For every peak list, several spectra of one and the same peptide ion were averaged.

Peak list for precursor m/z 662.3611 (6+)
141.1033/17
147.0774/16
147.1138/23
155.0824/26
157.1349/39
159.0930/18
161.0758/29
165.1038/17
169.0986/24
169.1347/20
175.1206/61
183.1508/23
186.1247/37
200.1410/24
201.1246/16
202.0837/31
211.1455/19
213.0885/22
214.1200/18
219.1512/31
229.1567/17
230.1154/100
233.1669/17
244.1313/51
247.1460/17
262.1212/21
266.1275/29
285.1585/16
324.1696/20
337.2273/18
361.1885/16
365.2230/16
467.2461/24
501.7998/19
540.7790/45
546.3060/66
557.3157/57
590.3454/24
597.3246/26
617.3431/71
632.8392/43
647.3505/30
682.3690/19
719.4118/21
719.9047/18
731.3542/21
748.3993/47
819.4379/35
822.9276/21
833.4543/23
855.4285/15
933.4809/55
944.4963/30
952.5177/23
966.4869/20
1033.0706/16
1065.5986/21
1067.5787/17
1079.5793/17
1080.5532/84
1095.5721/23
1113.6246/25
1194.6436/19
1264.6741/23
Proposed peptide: HQKPVPALNQPGGIVEKEAAIQVSNVAIFNATTGKADR (confidence 0.90)
Modified residues: none | Explained intensity: 58% | Backbone bonds with an ion: 17 of 37 | Residues the ladder does not order: H1-Q2, K3-V5, P6-Q10, P11-I14, V15-E16, K17-A20, I21-N25, G34-K35, A36-D37
Annotation:
141.1033/17 (PA-CO internal)
147.0774/16 (n/a)
147.1138/23 (n/a)
155.0824/26 (PG internal)
157.1349/39 (n/a)
159.0930/18 (n/a)
161.0758/29 (n/a)
165.1038/17 (n/a)
169.0986/24 (PA internal)
169.1347/20 (n/a)
175.1206/61 (y1)
183.1508/23 (n/a)
186.1247/37 (GK internal)
200.1410/24 (KA internal)
201.1246/16 (n/a)
202.0837/31 (SN internal)
211.1455/19 (n/a)
213.0885/22 (n/a)
214.1200/18 (NV internal)
219.1512/31 (n/a)
229.1567/17 (n/a)
230.1154/100 (n/a)
233.1669/17 (n/a)
244.1313/51 (n/a)
247.1460/17 (n/a)
262.1212/21 (FN internal)
266.1275/29 (b2)
285.1585/16 (NVA internal)
324.1696/20 (n/a)
337.2273/18 (n/a)
361.1885/16 (y3)
365.2230/16 (PVPA internal)
467.2461/24 (y9^2)
501.7998/19 (n/a)
540.7790/45 (y10^2)
546.3060/66 (y5)
557.3157/57 (b10^2)
590.3454/24 (b5)
597.3246/26 (y11^2)
617.3431/71 (n/a)
632.8392/43 (y12^2)
647.3505/30 (y6)
682.3690/19 (y13^2)
719.4118/21 (b14^2)
719.9047/18 (b14^2 isotope)
731.3542/21 (n/a)
748.3993/47 (y7)
819.4379/35 (y8)
822.9276/21 (n/a)
833.4543/23 (b16^2)
855.4285/15 (n/a)
933.4809/55 (y9)
944.4963/30 (y18-NH3^2)
952.5177/23 (n/a)
966.4869/20 (n/a)
1033.0706/16 (b20^2)
1065.5986/21 (n/a)
1067.5787/17 (n/a)
1079.5793/17 (y21-H2O^2)
1080.5532/84 (y10)
1095.5721/23 (n/a)
1113.6246/25 (b10)
1194.6436/19 (n/a)
1264.6741/23 (y12)

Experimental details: Organism: Escherichia coli. Fragmentation = HCD.